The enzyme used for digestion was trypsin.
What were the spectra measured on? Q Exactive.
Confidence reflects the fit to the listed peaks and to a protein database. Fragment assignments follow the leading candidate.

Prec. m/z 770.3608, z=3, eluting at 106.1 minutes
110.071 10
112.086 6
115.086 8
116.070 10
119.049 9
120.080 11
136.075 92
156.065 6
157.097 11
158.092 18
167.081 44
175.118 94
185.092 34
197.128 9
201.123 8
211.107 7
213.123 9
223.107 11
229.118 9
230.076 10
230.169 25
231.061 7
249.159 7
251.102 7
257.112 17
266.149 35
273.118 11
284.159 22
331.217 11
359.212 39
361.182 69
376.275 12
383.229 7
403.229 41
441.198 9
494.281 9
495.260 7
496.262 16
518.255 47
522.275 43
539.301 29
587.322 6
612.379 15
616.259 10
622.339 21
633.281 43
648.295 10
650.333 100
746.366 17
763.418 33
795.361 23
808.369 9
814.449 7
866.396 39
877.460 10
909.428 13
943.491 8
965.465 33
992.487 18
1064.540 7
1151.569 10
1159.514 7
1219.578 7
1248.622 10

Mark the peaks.
- y_1+, 175.118
- y_3+, 403.229
- y_4+, 518.255
- y_5+, 633.281
- y_6+, 746.366
- y_7+, 909.428
- y_9+, 1159.514
- b_1+, 359.212
- b_2+, 522.275
- b_3+, 650.333
- b_4+, 763.418
- b_5+, 877.460
- b_6+, 992.487
- y_1-NH3+, 158.092
- y_2-NH3+, 273.118
- y_5-NH3+, 616.259
- b_9-H2O+, 1219.578
- a_1+, 331.217
- a_2+, 494.281
- a_3+, 622.339
- internal LN(+0.98)-CO, 201.123
- internal SY-CO, 223.107
- internal LN(+0.98), 229.118
- internal ND, 230.076
- internal N(+0.98)D, 231.061
- internal SY, 251.102
- imm. R-NH3, 112.086
- imm. Y, 136.075
- tag ion, 230.169

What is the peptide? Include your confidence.
(+229.16)-EYQLNDSASYYLN(+0.98)DLDR
Est. probability: 0.99
Other candidates: none

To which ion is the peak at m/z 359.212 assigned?
m/z 359.212 is identified as b_1+, representing the first residue (E), charge 1+.